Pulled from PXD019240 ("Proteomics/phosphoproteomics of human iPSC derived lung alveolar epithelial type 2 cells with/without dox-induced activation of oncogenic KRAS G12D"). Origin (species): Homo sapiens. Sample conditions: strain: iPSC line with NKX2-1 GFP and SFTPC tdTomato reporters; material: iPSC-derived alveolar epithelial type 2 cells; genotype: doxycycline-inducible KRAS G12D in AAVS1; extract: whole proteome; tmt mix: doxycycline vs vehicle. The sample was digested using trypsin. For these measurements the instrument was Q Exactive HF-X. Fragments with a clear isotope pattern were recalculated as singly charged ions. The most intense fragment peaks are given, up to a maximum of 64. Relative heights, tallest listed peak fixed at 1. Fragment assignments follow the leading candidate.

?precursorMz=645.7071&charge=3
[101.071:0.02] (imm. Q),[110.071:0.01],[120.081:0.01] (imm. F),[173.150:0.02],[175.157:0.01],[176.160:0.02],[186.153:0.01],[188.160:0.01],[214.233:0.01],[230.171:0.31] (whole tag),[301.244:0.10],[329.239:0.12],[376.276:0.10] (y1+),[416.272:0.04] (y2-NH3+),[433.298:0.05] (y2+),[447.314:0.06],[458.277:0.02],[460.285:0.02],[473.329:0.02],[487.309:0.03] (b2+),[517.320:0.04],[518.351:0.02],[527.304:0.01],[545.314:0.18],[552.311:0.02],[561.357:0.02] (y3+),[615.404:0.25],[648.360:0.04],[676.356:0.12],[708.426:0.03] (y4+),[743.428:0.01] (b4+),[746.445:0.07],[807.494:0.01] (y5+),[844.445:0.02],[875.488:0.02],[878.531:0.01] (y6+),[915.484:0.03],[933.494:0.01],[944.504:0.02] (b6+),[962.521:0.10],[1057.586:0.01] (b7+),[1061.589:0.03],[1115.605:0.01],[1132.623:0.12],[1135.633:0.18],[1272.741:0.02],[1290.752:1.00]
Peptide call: K(+229.16)EQQSNIAVFQGK(+229.16) (confidence 0.60); (+229.16)-KEQQSNIAVFQGK(+229.16) (confidence 0.30)
From protein: Serum response factor-binding protein 1 (SRFBP1, Q8NEF9)
Residues: 411-423
Protein's organism: Homo sapiens
Measured neutral mass: 1934.099 Da